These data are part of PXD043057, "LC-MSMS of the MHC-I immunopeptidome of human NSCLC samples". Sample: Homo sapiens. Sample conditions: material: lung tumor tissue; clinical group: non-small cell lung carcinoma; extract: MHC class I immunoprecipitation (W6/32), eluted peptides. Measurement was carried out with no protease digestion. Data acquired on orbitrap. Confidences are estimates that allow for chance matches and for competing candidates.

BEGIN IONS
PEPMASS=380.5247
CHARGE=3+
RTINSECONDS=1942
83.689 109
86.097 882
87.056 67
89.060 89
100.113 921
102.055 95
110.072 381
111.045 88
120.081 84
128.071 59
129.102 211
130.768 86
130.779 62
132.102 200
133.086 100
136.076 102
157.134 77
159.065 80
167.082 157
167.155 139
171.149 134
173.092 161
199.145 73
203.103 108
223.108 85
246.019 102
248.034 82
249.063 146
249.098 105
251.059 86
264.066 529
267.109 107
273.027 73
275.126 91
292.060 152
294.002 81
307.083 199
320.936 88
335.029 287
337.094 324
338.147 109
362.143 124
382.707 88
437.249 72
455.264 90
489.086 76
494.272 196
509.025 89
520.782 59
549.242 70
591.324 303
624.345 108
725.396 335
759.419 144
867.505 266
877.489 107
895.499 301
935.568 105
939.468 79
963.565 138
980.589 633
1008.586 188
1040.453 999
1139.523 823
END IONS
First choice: AEHPNPGVRY - 0.90
Modifications: none | Elemental formula: C50H74N16O15 | Theoretical neutral mass: 1138.5520 Da | Error: +0.3 ppm | Share of listed intensity explained: 14% | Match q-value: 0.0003 | Protein: Probable E3 ubiquitin-protein ligase DTX3 (DTX3, Q8N9I9) | Taxon: Homo sapiens | Observed mass: 1138.552 Da | Order not fixed by the main ion series: A1-E2, P4-N5, V8-Y10
Annotated peaks:
- 87.056: N immonium
- 102.055: E immonium
- 110.072: H immonium
- 136.076: Y immonium
- 173.092: a2
- 275.126: b5 2+
- 338.147: b3
- 437.249: y3
- 494.272: y4
- 549.242: b5
- 591.324: y5
- 939.468: y8